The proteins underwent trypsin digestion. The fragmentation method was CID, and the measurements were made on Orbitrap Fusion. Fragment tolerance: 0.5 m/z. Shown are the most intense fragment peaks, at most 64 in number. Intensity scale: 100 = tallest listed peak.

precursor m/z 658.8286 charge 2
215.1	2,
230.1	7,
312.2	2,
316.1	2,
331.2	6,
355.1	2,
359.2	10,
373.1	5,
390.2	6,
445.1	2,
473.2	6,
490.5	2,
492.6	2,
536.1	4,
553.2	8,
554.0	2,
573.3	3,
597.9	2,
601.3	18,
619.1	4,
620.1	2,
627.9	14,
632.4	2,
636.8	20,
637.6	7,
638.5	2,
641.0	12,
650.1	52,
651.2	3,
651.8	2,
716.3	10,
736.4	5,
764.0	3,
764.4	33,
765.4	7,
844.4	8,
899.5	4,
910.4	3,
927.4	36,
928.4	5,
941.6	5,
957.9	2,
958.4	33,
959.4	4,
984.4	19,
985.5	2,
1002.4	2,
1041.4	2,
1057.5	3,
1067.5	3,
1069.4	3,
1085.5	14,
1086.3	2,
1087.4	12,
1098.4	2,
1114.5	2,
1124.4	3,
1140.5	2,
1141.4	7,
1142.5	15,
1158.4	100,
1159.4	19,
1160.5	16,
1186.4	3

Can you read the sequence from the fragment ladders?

With m/z 658.8286 and charge 2+, the precursor has a neutral mass of 1315.643 Da.

y series from the C-terminal end, starting value H2O + H+ (19.018):
y 390.2: +371.2 = unidentified residues
y 553.2: +163.0 = Y
y 716.3: +163.1 = Y
y 844.4: +128.1 = Q
y 958.4: +114.0 = N
How far from the last y ion to MH+? 358.2 = E with the terminal +229.16

From the N-terminus, the b series, with one proton (1.007) as its origin:
b1 359.2: +358.2 = E with the terminal +229.16
b2 473.2: +114.0 = N
b3 601.3: +128.1 = Q
b4 764.4: +163.1 = Y
b5 927.4: +163.0 = Y
b6 984.4: +57.0 = G
b7 1085.5: +101.1 = T
b8 1142.5: +57.0 = G
MH+ less water exceeds the last b ion by 156.1, corresponding to R

The matched peptide is (tmt)-ENQYYGTGR, calculated mass 1315.636 Da.

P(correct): 0.99
Peak labels:
215.1,y2-NH3
316.1,y3-NH3
331.2,a1
359.2,b1
373.1,y4-NH3
390.2,y4
473.2,b2
536.1,y5-NH3
553.2,y5
554.0,y5 isotope
573.3,a3
601.3,b3
650.1,parent-H2O++
716.3,y6
736.4,a4
764.4,b4
765.4,b4 isotope
844.4,y7
899.5,a5
910.4,b5-NH3
927.4,b5
928.4,b5 isotope
958.4,y8
959.4,y8 isotope
984.4,b6
985.5,b6 isotope
1057.5,a7
1067.5,b7-H2O
1085.5,b7
1086.3,b7 isotope
1124.4,b8-H2O
1142.5,b8